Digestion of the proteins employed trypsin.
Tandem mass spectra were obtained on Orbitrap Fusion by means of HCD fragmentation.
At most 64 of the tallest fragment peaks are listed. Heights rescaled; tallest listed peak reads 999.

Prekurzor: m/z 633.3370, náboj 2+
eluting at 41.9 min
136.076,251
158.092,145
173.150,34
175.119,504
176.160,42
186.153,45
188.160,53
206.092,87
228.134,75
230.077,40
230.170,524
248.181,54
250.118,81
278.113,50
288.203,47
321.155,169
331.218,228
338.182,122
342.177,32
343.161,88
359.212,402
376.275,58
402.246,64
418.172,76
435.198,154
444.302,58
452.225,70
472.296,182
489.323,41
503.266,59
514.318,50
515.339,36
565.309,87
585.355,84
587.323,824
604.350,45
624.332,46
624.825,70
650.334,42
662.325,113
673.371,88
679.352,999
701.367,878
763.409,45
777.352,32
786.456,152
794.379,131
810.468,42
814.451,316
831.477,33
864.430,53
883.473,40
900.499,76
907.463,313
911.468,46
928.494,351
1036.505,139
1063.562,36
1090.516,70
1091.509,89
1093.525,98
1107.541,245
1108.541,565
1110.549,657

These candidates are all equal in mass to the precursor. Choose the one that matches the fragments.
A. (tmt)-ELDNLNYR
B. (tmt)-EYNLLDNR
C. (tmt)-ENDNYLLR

Answer: A ((tmt)-ELDNLNYR). A count of matched b and y ions gives 13 for A, 3 for B and 4 for C.

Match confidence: confident
Fragment matches: 136.076 -> immonium Y, 158.092 -> y1-NH3+, 175.119 -> y1+, 228.134 -> int(NL), 230.077 -> int(DN), 230.170 -> cleaved tag, 250.118 -> int(NY-CO), 278.113 -> int(NY), 321.155 -> y2-NH3+, 331.218 -> a1+, 338.182 -> y2+, 342.177 -> int(NLN), 343.161 -> int(LDN), 359.212 -> b1+, 435.198 -> y3-NH3+, 444.302 -> a2+, 452.225 -> y3+, 472.296 -> b2+, 565.309 -> y4+, 587.323 -> b3+, 624.332 -> precursor-H2O++, 624.825 -> precursor-NH3++, 662.325 -> y5-NH3+, 673.371 -> a4+, 679.352 -> y5+, 701.367 -> b4+, 777.352 -> y6-NH3+, 786.456 -> a5+, 794.379 -> y6+, 814.451 -> b5+, 900.499 -> a6+, 907.463 -> y7+, 911.468 -> b6-NH3+, 928.494 -> b6+